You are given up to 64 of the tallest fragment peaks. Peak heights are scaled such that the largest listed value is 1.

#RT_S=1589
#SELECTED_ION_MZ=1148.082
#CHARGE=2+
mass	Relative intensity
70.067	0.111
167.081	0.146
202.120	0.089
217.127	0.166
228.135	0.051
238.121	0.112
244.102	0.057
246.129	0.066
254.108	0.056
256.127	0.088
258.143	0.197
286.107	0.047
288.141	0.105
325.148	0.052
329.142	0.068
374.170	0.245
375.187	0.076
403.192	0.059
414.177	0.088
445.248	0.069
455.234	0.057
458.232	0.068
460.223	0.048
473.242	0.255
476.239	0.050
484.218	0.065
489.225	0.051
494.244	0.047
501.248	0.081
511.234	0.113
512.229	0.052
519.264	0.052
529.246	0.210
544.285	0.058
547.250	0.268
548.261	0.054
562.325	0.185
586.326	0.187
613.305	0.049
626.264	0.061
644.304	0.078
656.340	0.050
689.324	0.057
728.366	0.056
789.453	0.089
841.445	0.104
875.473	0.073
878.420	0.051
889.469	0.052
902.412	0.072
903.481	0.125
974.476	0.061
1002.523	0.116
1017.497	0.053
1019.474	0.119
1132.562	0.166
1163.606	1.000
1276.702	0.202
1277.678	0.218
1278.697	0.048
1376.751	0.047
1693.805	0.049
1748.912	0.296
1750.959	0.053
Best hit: FGSPSAPFEVIPYNNLSSLQK
Chance of being right: 0.90
Molecular formula: C106H159N25O32
Matched intensity: 61%
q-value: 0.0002
Source protein: Ornithine aminotransferase, mitochondrial (410582, A0A7M7IW91)
Position in protein: 247-267
Neutral mass: 2294.149 Da
Peptide ends: one end was not made by the enzyme
Annotated peaks: 562.325 = y(5) | 789.453 = y(7) +NL | 903.481 = y(8) +N | 1163.606 = y(10) +PY | 1276.702 = y(11) +I | 1748.912 = y(15) | 1002.523 = y(18)++ +PSA | 547.250 = b(6) | 644.304 = b(7) +P | 1019.474 = b(10) +FEV | 1132.562 = b(11) +I | 258.143 = y(2)-NH3 | 529.246 = b(6)-H2O | 902.412 = b(9)-H2O | 228.135 = int. NL | 238.121 = int. PSA-H2O | 256.127 = int. PSA | 329.142 = int. GSPS | 374.170 = int. PFE | 403.192 = int. SAPF | 473.242 = int. PFEV | 586.326 = int. PFEVI | 689.324 = int. PYNNLS | 70.067 = immonium P | 548.261 = b(6) 13C

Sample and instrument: Sample from Apis mellifera. Proteins were proteolysed with trypsin.